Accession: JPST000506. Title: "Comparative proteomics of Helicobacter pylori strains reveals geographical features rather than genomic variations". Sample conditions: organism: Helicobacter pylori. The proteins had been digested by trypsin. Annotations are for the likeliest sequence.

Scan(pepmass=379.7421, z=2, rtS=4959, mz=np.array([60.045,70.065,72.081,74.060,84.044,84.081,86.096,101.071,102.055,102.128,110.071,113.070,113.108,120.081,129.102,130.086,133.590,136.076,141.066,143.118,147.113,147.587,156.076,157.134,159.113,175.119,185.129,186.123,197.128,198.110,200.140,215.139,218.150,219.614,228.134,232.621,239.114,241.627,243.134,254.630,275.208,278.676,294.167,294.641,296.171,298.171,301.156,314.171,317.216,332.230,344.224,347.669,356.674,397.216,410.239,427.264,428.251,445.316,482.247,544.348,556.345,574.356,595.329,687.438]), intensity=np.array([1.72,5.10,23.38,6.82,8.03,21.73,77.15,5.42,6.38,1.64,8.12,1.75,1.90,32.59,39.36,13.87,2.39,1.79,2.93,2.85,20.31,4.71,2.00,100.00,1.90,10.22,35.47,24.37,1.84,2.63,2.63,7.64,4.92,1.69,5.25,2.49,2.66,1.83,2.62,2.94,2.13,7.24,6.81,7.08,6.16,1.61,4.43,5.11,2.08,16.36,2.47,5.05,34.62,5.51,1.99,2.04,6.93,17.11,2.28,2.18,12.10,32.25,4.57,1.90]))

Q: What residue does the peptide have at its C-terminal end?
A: The residue is lysine (K).

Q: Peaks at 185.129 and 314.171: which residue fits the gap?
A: Here the gap is 129.042, a match for glutamate (E) with its residue mass of 129.043.

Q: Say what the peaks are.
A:
m/z 84.044: imm E-H2O
m/z 84.081: imm K-NH3
m/z 86.096: imm L/I
m/z 102.055: imm E
m/z 129.102: y1-H2O
m/z 130.086: y1-NH3
m/z 147.113: y1
m/z 157.134: a2
m/z 185.129: b2
m/z 186.123: int(GK)
m/z 215.139: int(LE-CO)
m/z 243.134: int(LE)
m/z 275.208: y2
m/z 278.676: y5-H2O++
m/z 314.171: b3
m/z 332.230: y3
m/z 344.224: y6++
m/z 428.251: int(EIGK)
m/z 445.316: y4
m/z 556.345: y5-H2O
m/z 574.356: y5
m/z 687.438: y6

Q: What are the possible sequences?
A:
- ALEIGKK	0.98

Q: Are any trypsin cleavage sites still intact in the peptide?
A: The number of missed sites is 1: after K6.

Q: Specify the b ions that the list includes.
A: b2 and b3.